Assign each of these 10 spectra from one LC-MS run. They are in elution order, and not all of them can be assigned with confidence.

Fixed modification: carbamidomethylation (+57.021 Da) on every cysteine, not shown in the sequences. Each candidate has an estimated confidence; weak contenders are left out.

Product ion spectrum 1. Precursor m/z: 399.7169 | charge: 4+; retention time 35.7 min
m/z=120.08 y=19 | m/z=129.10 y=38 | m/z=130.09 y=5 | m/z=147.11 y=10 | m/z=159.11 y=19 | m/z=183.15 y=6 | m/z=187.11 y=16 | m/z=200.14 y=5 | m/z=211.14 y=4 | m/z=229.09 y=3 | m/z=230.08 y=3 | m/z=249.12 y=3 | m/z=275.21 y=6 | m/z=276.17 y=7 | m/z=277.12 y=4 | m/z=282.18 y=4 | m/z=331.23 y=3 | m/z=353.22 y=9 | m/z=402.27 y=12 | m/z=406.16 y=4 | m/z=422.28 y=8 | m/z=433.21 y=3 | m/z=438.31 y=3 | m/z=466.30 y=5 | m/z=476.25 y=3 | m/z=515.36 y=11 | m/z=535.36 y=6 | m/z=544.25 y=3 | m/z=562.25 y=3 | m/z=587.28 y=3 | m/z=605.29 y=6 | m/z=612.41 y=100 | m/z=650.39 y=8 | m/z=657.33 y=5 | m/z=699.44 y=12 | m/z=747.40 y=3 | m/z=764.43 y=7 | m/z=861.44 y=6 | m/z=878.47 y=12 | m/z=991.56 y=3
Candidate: AKFEELNNDLFKK (99%)
Monoisotopic mass: 1594.8355 Da; Mass error: +1.9 ppm; Bonds covered: 10 of 12
Interpreted peaks: Imm-F (120.08), y_1-H2O (129.10), y_1-NH3 (130.09), y_1 (147.11), b_2 (200.14), y_2 (275.21), internal-FEE (406.16), y_3 (422.28), b_4 (476.25), y_4 (535.36), b_5-H2O (587.28), b_5 (605.29), y_5 (650.39), y_6-NH3 (747.40), y_6 (764.43), y_7-NH3 (861.44), y_7 (878.47), y_8 (991.56)

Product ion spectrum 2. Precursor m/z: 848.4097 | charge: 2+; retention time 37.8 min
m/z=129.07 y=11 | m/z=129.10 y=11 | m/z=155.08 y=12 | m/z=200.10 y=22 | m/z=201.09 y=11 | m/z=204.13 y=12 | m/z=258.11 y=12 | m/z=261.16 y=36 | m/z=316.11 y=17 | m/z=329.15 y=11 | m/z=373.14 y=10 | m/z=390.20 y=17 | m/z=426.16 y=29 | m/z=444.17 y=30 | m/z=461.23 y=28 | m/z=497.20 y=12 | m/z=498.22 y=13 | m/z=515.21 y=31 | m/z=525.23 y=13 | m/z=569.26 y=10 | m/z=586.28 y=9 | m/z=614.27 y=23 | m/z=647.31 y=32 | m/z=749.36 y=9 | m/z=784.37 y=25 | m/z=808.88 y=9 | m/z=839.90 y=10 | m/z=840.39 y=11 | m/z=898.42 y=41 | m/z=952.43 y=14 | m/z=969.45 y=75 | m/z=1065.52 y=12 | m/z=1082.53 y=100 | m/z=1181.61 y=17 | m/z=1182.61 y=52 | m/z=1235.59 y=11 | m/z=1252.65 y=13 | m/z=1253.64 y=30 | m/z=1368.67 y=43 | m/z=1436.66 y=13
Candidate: AGAEDAVLANHWAEGGK (99%)
Monoisotopic mass: 1694.8012 Da; Mass error: +2.1 ppm; Bonds covered: 14 of 16
Interpreted peaks: b_2 (129.07), y_1-H2O (129.10), b_3 (200.10), internal-AE (201.09), y_2 (204.13), internal-GAE (258.11), y_3 (261.16), internal-AED (316.11), b_4 (329.15), internal-GAED (373.14), y_4 (390.20), b_5-H2O (426.16), b_5 (444.17), y_5 (461.23), b_6-H2O (497.20), b_6 (515.21), a_7 (586.28), b_7 (614.27), y_6 (647.31), y_7 (784.37), y_8 (898.42), y_9-NH3 (952.43), y_9 (969.45), y_10-NH3 (1065.52), y_10 (1082.53), y_11 (1181.61), b_12 (1235.59), y_12 (1252.65)

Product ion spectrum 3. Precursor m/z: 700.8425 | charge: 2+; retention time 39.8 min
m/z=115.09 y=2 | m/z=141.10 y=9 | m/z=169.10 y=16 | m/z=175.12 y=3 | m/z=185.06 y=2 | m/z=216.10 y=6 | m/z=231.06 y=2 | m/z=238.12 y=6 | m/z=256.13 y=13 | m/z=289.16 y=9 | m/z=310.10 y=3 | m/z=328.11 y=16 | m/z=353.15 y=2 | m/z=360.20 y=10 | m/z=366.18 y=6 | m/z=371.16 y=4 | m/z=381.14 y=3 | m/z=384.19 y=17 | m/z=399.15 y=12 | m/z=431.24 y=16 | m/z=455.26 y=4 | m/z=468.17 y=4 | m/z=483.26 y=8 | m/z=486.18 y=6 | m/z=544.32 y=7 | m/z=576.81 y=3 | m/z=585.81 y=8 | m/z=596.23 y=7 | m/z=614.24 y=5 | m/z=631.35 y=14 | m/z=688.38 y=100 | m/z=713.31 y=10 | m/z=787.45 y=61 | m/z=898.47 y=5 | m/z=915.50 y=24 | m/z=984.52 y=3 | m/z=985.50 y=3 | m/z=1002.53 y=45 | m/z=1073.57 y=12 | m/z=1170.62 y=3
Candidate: DDPASQVGSIAAGGR (99%)
Monoisotopic mass: 1399.6692 Da; Mass error: +0.9 ppm; Bonds covered: 12 of 14
Interpreted peaks: internal-PA-CO (141.10), internal-PA (169.10), y_1 (175.12), internal-SQ (216.10), b_2 (231.06), internal-PAS-H2O (238.12), internal-PAS (256.13), y_3 (289.16), b_3-H2O (310.10), b_3 (328.11), y_4 (360.20), a_4 (371.16), b_4-H2O (381.14), internal-PASQ (384.19), b_4 (399.15), y_5 (431.24), b_5-H2O (468.17), internal-PASQV (483.26), b_5 (486.18), y_6 (544.32), y_13-H2O^2+ (576.81), y_13^2+ (585.81), b_6-H2O (596.23), b_6 (614.24), y_7 (631.35), y_8 (688.38), b_7 (713.31), y_9 (787.45), y_10-NH3 (898.47), y_10 (915.50), y_11-H2O (984.52), y_11-NH3 (985.50), y_11 (1002.53), y_12 (1073.57), y_13 (1170.62)

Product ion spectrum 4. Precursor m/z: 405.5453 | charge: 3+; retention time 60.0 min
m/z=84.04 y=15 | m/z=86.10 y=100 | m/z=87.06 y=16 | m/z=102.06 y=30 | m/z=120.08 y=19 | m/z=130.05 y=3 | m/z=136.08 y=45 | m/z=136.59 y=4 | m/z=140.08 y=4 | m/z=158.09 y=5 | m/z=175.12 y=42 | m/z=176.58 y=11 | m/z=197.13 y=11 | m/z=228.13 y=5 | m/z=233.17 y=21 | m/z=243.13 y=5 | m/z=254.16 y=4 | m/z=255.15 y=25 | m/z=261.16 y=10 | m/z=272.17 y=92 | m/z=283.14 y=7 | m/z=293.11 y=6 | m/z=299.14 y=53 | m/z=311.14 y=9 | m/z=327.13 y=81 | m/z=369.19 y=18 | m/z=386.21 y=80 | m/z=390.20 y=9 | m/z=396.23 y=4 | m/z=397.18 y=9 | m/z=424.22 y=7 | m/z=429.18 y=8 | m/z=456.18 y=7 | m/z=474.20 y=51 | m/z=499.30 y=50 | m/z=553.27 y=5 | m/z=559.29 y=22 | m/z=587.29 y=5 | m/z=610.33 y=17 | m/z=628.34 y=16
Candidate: YYFIEINPR (99%)
Monoisotopic mass: 1213.6132 Da; Mass error: +0.7 ppm; Bonds covered: 7 of 8
Interpreted peaks: Imm-E-H2O (84.04), Imm-L/I (86.10), Imm-N (87.06), Imm-E (102.06), Imm-F (120.08), Imm-Y (136.08), y_2^2+ (136.59), y_1-NH3 (158.09), y_1 (175.12), internal-IN (228.13), internal-FI-CO (233.17), internal-IE (243.13), y_2-H2O (254.16), y_2-NH3 (255.15), internal-FI (261.16), y_2 (272.17), internal-YF-CO (283.14), a_2 (299.14), internal-YF (311.14), b_2 (327.13), y_3-NH3 (369.19), y_3 (386.21), internal-FIE (390.20), internal-YFI (424.22), b_3 (474.20), y_4 (499.30), internal-YFIE (553.27), a_4 (559.29), b_4 (587.29), y_5-H2O (610.33), y_5 (628.34)

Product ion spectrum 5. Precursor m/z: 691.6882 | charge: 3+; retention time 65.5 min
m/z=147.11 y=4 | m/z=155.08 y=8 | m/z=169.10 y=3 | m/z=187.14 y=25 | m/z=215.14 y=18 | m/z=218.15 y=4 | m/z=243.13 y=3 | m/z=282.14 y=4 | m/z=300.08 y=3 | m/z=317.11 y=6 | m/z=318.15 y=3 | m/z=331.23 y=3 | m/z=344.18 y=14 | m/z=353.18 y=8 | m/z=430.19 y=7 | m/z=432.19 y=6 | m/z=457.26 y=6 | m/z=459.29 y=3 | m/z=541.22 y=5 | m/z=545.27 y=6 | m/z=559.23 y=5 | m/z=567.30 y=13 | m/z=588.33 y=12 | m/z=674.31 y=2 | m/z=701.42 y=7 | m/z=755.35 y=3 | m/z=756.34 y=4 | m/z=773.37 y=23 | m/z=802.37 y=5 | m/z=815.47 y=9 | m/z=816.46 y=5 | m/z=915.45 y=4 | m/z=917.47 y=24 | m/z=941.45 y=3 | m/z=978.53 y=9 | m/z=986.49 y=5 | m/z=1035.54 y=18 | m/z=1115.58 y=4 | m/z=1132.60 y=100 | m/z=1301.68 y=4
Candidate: TLEISNDPAPGYNIEQLAK (99%)
Monoisotopic mass: 2072.0426 Da; Mass error: +0.1 ppm; Bonds covered: 14 of 18
Interpreted peaks: y_1 (147.11), internal-PG (155.08), internal-PA (169.10), a_2 (187.14), b_2 (215.14), y_2 (218.15), internal-LE (243.13), internal-SND (317.11), internal-PGY (318.15), y_3 (331.23), b_3 (344.18), internal-ISND (430.19), internal-PGYN (432.19), b_4 (457.26), y_4 (459.29), internal-PGYNI (545.27), y_5 (588.33), internal-PGYNIE (674.31), y_6 (701.42), b_7-H2O (755.35), b_7-NH3 (756.34), b_7 (773.37), y_7 (815.47), b_9 (941.45), y_8 (978.53), y_9 (1035.54), y_10-NH3 (1115.58), y_10 (1132.60)

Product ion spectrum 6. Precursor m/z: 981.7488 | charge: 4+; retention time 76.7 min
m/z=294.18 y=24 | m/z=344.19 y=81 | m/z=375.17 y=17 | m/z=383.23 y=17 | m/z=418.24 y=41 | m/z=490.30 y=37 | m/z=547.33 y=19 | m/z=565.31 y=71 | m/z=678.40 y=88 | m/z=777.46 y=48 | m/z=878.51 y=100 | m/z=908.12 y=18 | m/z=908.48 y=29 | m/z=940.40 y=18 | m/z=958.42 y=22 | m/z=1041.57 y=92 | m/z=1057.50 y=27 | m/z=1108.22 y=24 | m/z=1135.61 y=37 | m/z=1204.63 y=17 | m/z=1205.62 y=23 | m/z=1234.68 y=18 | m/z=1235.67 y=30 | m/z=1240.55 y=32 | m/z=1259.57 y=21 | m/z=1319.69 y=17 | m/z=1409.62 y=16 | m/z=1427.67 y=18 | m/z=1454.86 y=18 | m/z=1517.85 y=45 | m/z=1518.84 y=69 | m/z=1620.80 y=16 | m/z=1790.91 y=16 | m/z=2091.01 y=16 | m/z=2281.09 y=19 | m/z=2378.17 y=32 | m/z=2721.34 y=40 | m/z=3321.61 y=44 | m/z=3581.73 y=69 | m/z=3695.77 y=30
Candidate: TKNPYPNVDAHSGVLLQHYGLTEANYYTVLFGVSR (60%)
Interpreted peaks: b_3 (344.19), internal-NPY (375.17), y_4 (418.24), y_5 (565.31), y_6 (678.40), y_7 (777.46), y_8 (878.51), y_9 (1041.57), y_10 (1204.63), y_32^2+ (1790.91)
Probably mixed in: QLHEESSFVSNPAPSVVVQTM[Oxidation]LGPVFK, 3+, precursor 981.83. Ions: y_2 (294.18), y_4 (490.30), b_9 (1057.50), y_10 (1135.61), y_11 (1234.68), y_14 (1517.85)

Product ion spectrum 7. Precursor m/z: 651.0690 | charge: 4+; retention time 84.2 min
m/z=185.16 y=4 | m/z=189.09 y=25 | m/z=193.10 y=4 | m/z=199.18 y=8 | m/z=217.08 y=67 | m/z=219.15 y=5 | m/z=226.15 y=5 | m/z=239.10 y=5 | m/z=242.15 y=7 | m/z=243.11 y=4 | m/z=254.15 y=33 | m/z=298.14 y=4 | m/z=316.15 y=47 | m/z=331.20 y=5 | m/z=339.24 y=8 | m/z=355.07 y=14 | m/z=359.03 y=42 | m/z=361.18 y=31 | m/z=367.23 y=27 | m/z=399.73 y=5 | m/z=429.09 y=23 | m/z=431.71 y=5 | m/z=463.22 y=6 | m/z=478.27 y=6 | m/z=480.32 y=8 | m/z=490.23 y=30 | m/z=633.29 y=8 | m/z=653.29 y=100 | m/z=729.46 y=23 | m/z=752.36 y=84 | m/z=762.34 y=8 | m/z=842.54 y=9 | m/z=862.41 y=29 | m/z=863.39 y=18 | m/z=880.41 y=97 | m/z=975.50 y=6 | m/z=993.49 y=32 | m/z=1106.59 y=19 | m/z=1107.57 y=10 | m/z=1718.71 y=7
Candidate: SEVFSTFSDNQPGVLIQVYEGER (90%)
Monoisotopic mass: 2600.2395 Da; Mass error: +2.9 ppm; Bonds covered: 9 of 22
Interpreted peaks: a_2 (189.09), b_2 (217.08), internal-NQ (243.11), internal-PGV (254.15), b_3-H2O (298.14), b_3 (316.15), y_3 (361.18), internal-PGVL (367.23), y_7-H2O^2+ (431.71), b_4 (463.22), internal-PGVLI (480.32), y_4 (490.23), b_6-H2O (633.29), y_5 (653.29), y_6 (752.36), y_7-H2O (862.41), y_7-NH3 (863.39), y_7 (880.41), y_8-H2O (975.50), y_9 (1106.59)

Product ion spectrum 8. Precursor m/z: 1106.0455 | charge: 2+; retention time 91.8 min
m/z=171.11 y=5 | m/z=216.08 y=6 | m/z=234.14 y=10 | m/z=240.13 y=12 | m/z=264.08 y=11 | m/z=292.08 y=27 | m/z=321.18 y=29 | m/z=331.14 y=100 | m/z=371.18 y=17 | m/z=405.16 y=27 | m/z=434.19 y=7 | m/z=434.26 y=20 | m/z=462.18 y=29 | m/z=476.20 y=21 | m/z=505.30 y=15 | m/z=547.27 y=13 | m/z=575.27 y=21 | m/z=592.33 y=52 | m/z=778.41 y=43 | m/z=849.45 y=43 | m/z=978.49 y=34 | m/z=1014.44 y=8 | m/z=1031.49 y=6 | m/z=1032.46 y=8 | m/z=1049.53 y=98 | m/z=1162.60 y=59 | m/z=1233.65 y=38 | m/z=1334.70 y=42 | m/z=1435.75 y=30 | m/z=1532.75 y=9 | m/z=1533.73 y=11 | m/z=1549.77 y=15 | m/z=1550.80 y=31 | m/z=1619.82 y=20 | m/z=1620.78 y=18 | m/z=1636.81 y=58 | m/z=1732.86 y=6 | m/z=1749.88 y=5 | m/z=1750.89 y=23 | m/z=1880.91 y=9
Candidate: AVCMLSNTTAIAEAWSALSSK (99%)
Monoisotopic mass: 2210.0711 Da; Mass error: +2.4 ppm; Bonds covered: 18 of 20
Interpreted peaks: b_2 (171.11), y_2 (234.14), internal-CM-CO (264.08), internal-CM (292.08), y_3 (321.18), b_3 (331.14), internal-CML (405.16), a_4 (434.19), y_4 (434.26), b_4 (462.18), y_5 (505.30), a_5 (547.27), b_5 (575.27), y_6 (592.33), y_7 (778.41), y_8 (849.45), y_9 (978.49), b_10-NH3 (1032.46), y_10 (1049.53), y_11 (1162.60), y_12 (1233.65), y_13 (1334.70), y_14 (1435.75), y_15-NH3 (1532.75), y_15 (1549.77), y_16-NH3 (1619.82), y_16 (1636.81), y_17-NH3 (1732.86), y_17 (1749.88), y_18 (1880.91)

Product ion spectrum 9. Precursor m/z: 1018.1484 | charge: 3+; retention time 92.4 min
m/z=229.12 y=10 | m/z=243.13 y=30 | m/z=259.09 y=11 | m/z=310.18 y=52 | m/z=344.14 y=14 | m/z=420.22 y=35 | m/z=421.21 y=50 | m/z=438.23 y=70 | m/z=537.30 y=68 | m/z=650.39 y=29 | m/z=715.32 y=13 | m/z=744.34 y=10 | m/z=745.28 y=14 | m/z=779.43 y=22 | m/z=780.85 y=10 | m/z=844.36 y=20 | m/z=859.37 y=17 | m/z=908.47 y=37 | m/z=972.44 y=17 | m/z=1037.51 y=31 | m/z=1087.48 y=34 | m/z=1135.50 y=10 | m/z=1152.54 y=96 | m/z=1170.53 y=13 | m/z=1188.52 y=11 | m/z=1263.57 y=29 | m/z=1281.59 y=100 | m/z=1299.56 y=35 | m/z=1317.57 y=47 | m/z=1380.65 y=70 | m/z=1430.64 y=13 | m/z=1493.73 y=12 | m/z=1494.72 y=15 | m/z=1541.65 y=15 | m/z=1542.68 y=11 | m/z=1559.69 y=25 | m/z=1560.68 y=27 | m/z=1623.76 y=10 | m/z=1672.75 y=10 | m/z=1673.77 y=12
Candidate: EKEELDDLDTELELVEDEEELVQYK (99%)
Monoisotopic mass: 3051.4183 Da; Mass error: +1.6 ppm; Bonds covered: 18 of 24
Interpreted peaks: internal-LD (229.12), internal-EL (243.13), internal-EE (259.09), y_2 (310.18), internal-LDD (344.14), y_3-H2O (420.22), y_3-NH3 (421.21), y_3 (438.23), y_4 (537.30), y_5 (650.39), b_6 (744.34), y_6 (779.43), b_7 (859.37), y_7 (908.47), b_8 (972.44), y_8 (1037.51), b_9 (1087.48), y_9 (1152.54), b_10-H2O (1170.53), b_10 (1188.52), y_10-H2O (1263.57), y_10 (1281.59), b_11-H2O (1299.56), b_11 (1317.57), y_11 (1380.65), b_12 (1430.64), y_12 (1493.73), b_13-NH3 (1542.68), b_13 (1559.69), b_13 iso1 (1560.68)

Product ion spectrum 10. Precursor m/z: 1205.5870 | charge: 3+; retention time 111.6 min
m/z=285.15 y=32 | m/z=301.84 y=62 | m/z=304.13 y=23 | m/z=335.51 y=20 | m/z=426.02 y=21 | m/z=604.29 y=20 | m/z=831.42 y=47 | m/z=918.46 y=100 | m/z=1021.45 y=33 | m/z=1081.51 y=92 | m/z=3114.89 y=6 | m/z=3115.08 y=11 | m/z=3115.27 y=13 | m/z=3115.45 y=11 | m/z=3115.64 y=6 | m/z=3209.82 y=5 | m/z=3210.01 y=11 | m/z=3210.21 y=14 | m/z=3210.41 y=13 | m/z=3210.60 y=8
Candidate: NAVDYIETDFPITAVAISEAGNEIYSGGIDNDIK (60%)
Interpreted peaks: b_3 (285.15), y_5 (604.29), y_8 (831.42), y_9 (918.46), b_9 (1021.45), y_10 (1081.51)

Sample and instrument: Source organism: Sordaria macrospora. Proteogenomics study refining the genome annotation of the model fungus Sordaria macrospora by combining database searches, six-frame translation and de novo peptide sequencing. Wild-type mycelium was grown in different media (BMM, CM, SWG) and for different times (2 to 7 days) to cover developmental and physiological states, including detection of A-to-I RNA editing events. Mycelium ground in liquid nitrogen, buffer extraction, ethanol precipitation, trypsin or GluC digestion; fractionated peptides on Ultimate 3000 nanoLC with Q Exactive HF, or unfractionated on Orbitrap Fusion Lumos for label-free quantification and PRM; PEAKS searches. Conditions of this sample: strain: R19027 (wild type); genotype: wild type; genome: PRJNA391581; material: mycelium; time: 7 days; medium: BMM liquid medium; method: trypsin digestion, pH 8. The proteins underwent trypsin digestion.